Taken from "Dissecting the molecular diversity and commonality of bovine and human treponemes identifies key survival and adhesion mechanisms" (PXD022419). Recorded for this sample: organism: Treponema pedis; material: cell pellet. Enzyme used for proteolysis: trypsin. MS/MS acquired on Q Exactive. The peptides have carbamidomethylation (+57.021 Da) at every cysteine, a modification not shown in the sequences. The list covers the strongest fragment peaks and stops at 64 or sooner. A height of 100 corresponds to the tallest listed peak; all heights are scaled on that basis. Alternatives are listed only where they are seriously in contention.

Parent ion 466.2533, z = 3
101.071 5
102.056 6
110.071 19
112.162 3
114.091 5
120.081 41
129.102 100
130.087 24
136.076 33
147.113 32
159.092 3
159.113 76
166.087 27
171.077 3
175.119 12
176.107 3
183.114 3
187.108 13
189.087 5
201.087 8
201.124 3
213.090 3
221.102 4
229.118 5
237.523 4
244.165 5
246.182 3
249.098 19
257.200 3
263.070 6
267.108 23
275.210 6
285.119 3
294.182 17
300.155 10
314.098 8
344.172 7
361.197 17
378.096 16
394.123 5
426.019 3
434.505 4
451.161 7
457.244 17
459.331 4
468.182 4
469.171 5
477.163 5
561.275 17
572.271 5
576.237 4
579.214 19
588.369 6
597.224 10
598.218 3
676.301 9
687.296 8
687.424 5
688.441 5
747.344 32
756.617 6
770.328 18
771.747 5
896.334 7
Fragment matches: 101.071: immonium Q; 102.056: a1; 110.071: immonium H; 129.102: y1-H2O; 130.087: y1-NH3; 147.113: y1; 249.098: b2-H2O; 267.108: b2; 275.210: y2; 300.155: internal VEA; 451.161: b4-H2O; 459.331: y4; 468.182: internal HSDQ; 469.171: b4; 579.214: b5-H2O; 588.369: y5; 597.224: b5
First choice: EHSDQIVEALKK 0.99
Formula: C60H101N17O21; Calculated mass: 1395.7358 Da; Precursor mass error: +1.6 ppm; Precursor neutral mass: 1395.738 Da; Order not shown by the fragments: E1-H2, S3-D4, I6-V7, A9-L10
Likely co-fragmented peptide: VM[+15.9949]DDYFK (2+, m/z 467.21): 294.182: y2; 457.244: y3; 477.163: b4; 572.271: y4; 687.296: y5